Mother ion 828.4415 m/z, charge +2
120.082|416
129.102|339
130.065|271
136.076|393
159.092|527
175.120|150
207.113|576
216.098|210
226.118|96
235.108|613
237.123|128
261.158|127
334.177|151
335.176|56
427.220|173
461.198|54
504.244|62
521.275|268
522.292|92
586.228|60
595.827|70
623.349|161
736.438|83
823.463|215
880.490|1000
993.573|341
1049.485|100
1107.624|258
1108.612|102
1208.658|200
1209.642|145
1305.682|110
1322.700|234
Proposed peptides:
  SFVNTNIGSITSFLR, almost certain, 99%
Calculated mass: 1654.8679 Da
Error: +0.3 ppm
Explained intensity: 63%
Cleavages seen: 10 of 14
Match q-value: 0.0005
Order not shown by the fragments: S1-F2, T11-L14
Fragment ions:
* 120.082 = immonium F
* 175.120 = y(1)
* 207.113 = a(2)
* 216.098 = int NT
* 235.108 = b(2)
* 261.158 = int FL
* 334.177 = b(3)
* 595.827 = y(11)-H2O++
* 623.349 = y(5)
* 736.438 = y(6)
* 823.463 = y(7)
* 880.490 = y(8)
* 993.573 = y(9)
* 1107.624 = y(10)
* 1208.658 = y(11)
* 1305.682 = y(12)-NH3
* 1322.700 = y(12)

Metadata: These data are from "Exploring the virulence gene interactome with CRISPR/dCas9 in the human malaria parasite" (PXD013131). The sample comes from Plasmodium falciparum 3D7. Sample details: strain: 3D7. Enzymatic digestion was performed using trypsin. These are HCD spectra acquired on Q Exactive HF-X.